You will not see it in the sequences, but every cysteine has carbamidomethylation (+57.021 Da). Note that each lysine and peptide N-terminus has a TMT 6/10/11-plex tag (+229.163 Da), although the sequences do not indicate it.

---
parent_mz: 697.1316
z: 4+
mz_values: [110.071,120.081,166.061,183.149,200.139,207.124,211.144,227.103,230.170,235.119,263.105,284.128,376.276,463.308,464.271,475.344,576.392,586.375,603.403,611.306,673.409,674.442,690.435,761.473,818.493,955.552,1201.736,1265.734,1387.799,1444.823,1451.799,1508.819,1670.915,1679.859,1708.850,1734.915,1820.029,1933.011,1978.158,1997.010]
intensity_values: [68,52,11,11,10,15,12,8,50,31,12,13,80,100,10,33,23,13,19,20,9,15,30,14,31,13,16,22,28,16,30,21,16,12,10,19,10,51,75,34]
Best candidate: FSM[Oxidation]PSLKGEGPEFDVNLSK - very high, 99%
PTMs: oxidation on M3; Share of listed intensity explained: 60%; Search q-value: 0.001; Protein's organism: Homo sapiens; Neutral mass: 2784.497 Da
Ion assignments:
463.31,y2
376.28,y1
120.08,F immonium
1933.01,b14-64
230.17,cleaved tag
1997.01,b14
1451.80,b9
690.44,y4
1387.80,b9-64
576.39,y3
1265.73,b7
1508.82,b10
611.31,b3
1734.92,b12
1670.92,b12-64
1201.74,b7-64
1444.82,b10-64
464.27,b2
673.41,y4-17
227.10,internal-PE

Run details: The sample analysed here came from Homo sapiens. Experimental condition: material: esophageal biopsy; multiplexed: Barrett's esophagus, paired adjacent normal and non-Barrett's control biopsies. The digestion used trypsin. The mass spectrometer was Q Exactive HF-X. The software merged each recognised isotope cluster into one peak at charge 1.